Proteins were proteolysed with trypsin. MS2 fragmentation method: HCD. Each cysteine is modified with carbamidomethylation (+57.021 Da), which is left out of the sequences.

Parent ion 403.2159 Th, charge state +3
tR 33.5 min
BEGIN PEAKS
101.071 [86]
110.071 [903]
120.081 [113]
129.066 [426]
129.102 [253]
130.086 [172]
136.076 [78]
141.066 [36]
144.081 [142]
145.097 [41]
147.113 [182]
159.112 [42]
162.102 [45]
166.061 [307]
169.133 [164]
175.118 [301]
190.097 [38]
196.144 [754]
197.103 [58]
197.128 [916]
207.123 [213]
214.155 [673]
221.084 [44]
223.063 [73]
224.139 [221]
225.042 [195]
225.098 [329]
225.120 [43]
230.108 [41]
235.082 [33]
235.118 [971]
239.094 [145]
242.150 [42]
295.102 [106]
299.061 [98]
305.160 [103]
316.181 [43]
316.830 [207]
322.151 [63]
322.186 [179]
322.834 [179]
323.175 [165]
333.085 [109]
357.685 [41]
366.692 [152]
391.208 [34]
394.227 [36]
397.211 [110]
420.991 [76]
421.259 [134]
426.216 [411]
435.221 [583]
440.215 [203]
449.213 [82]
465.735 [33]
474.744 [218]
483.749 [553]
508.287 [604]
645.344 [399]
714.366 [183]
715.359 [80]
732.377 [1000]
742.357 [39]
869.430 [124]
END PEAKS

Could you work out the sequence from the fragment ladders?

Precursor m/z 403.2159 at 3+ works out to 1206.626 Da neutral mass.

y ions read from the C-terminal end; the starting point is water plus a proton (19.018):
y1 175.118: +156.100 = R
y2 322.186: +147.068 = F
y3 421.259: +99.073 = V
y4 508.287: +87.028 = S
y5 645.344: +137.057 = H
y6 732.377: +87.033 = S
y7 869.430: +137.053 = H
MH+ minus the last y ion: 338.20 = a gap, not read here

What the steps support is [gap 338.20]HSHSVFR; they leave the rest open.

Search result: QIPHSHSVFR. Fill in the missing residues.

338.20 = QIP (calculated 338.195)
The peptide's calculated mass is 1206.626 Da.

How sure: 99%
Fragment assignments: 101.071 a(1), 110.071 imm. H, 120.081 imm. F, 175.118 y(1), 197.103 int(HS-CO), 207.123 int(PH-CO), 214.155 a(2), 224.139 b(2)-H2O, 225.098 int(HS), 225.120 b(2)-NH3, 235.118 int(PH), 242.150 b(2), 305.160 y(2)-NH3, 322.151 int(PHS), 322.186 y(2), 322.834 y(8)+++, 323.175 y(5)++, 357.685 y(6)-H2O++, 366.692 y(6)++, 397.211 precursor-H2O+++, 421.259 y(3), 426.216 y(7)-H2O++, 435.221 y(7)++, 474.744 y(8)-H2O++, 483.749 y(8)++, 508.287 y(4), 645.344 y(5), 714.366 y(6)-H2O, 732.377 y(6), 869.430 y(7)